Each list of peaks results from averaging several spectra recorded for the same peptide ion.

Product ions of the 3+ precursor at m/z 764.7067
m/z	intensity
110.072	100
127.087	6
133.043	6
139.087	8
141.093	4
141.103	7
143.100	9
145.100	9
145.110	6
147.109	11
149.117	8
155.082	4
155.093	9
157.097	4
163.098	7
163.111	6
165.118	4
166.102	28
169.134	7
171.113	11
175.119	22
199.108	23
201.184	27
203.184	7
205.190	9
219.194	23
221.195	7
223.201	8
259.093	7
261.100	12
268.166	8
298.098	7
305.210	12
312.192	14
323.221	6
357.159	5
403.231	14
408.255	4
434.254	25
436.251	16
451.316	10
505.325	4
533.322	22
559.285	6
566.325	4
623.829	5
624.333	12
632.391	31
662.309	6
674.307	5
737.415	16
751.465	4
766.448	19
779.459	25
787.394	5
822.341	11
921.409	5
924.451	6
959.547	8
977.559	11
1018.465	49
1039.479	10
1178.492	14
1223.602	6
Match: [iTRAQ8plex]-EVVFPTHC[Carbamidomethyl]PVC[Carbamidomethyl]GSDVER
Confidence in the match: very high, 99%
Modifications: an iTRAQ 8-plex tag on the N-terminus, carbamidomethylation on C8 and carbamidomethylation on C11
Calculated monoisotopic mass: 2291.0981 Da
Bond coverage: 12 of 16
Protein: DNA ligase (ligA, P15042)
Protein positions: 401-417
Species: Escherichia coli
Residues whose order the peaks leave open: P5-T6, G12-D14, V15-E16
Fragment annotation:
110.072: imm. H
133.043: imm. C(cam)
171.113: internal PT-CO
175.119: y1+
199.108: internal PT
298.098: internal HC[Carbamidomethyl]
305.210: cleaved tag
357.159: internal C[Carbamidomethyl]PV
403.231: y3+
434.254: b1+
505.325: a2+
533.322: b2+
632.391: b3+
662.309: y6+
751.465: a4+
779.459: b4+
822.341: y7+
921.409: y8+
959.547: b6-H2O+
977.559: b6+
1018.465: y9+
1178.492: y10+

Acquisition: Origin (species): Escherichia coli. Spectra were acquired by HCD fragmentation.